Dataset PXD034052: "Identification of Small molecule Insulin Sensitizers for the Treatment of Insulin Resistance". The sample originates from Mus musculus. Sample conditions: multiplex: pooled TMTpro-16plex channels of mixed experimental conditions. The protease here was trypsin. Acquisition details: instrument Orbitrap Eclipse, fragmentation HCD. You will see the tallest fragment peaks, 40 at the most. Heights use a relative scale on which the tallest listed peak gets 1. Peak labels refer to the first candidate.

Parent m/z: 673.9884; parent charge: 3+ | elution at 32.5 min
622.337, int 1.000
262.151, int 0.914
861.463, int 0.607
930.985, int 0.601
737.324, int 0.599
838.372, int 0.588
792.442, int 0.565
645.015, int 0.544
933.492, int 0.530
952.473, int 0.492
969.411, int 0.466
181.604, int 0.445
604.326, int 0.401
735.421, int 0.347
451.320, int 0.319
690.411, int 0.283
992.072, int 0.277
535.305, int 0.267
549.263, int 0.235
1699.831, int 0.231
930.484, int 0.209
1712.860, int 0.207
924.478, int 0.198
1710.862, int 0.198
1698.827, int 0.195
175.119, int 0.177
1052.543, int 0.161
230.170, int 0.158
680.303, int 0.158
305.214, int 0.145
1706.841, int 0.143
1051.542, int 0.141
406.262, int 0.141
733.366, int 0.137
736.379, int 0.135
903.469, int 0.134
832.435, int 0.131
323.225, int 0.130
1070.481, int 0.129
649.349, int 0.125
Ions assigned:
175.119: y1 +R
262.151: y2 +S
549.263: y5 +TAD
680.303: y6 +M
737.324: y7 +G
838.372: y8 +T
969.411: y9 +M
406.262: b1 +(+304.21)-T
535.305: b2 +E
622.337: b3 +S
735.421: b4 +I
792.442: b5 +G
952.473: b6 +C(+57.02)
1051.542: b7 +V
604.326: b3-H2O
924.478: a6
305.214: tag ion
1052.543: b7 13C
First choice: (+304.21)-TESIGC(+57.02)VMTGMTADSR, 0.99
Modified residues: a TMTpro tag on the N-terminus and carbamidomethylation on C6
Formula: C74[13C]7H139N21[15N]2O30S3
Mass error: +1.9 ppm
Intensity explained: 54%
Cleavages seen: 13 of 15
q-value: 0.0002
Source protein: Proteasome subunit alpha type-6 (Psma6, Q9QUM9)
Location: 73-88
Measured neutral mass: 2018.943 Da
Specificity: one end was not made by the enzyme